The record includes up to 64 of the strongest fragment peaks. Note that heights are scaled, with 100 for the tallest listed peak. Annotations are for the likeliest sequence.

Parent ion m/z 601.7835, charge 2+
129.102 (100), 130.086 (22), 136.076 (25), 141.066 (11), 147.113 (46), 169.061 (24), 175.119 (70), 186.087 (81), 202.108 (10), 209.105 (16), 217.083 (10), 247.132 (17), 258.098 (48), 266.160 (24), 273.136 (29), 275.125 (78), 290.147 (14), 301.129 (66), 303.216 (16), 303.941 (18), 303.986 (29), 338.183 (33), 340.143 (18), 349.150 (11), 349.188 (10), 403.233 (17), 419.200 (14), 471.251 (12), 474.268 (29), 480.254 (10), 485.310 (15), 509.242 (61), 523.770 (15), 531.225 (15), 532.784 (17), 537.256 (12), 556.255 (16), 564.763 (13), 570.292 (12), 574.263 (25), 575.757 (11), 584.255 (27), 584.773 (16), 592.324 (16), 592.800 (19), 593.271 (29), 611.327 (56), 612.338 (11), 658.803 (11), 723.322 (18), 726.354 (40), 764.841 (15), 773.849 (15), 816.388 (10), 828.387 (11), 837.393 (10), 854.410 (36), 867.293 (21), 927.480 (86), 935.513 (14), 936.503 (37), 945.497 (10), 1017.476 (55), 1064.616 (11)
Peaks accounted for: 175.119 -> y1 +R, 290.147 -> y2 +D, 403.233 -> y3 +I, 474.268 -> y4 +A, 611.327 -> y5 +H, 726.354 -> y6 +D, 854.410 -> y7 +Q, 1017.476 -> y8 +Y, 509.242 -> y8^2+, 186.087 -> b2 +GQ, 349.150 -> b3 +Y, 837.393 -> y7-NH3, 419.200 -> y7-NH3^2+, 564.763 -> y9-NH3^2+, 169.061 -> b2-NH3, 593.271 -> parent-NH3^2+, 136.076 -> Y immonium
Candidate sequences:
* GQYQDHAIDR (confidence 99%)
Modified residues: none; Formula: C50H75N17O18; Organism: Homo sapiens; Precursor neutral mass: 1201.552 Da; Residues the ladder does not order: G1-Q2

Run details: Sample source (organism): Homo sapiens. The sample: strain: RD cell line; EV-A71 strain H; material: cells; medium: DMEM with 2% FBS; treatment: EV-A71 infection + vehicle (PBS); dose: MOI 0.01; time: 24 h. The sample was digested using trypsin. MS instrument: Q Exactive HF | fragmentation: HCD.